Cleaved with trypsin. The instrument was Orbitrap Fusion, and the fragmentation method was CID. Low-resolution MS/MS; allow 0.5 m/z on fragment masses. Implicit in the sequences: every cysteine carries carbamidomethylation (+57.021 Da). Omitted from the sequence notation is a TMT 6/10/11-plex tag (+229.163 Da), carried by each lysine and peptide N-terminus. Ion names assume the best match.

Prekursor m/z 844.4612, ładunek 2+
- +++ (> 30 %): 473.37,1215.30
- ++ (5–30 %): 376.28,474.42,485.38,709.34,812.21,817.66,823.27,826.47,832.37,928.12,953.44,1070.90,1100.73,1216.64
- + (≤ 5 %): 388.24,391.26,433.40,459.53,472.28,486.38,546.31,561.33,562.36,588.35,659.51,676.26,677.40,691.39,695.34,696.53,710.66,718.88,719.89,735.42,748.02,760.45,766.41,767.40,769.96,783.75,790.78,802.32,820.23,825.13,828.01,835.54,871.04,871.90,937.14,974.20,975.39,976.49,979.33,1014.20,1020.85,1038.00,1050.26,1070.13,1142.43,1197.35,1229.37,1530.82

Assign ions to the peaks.
y1 376.28
y2 473.37
y3 588.35
y4 735.42
b2 388.24
b4 546.31
b5 709.34
b7 953.44
b5-H2O 691.39
p-H2O 2+ 835.54
y2 iso1 474.42

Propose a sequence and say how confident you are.
SAASYMLFDPK (99%)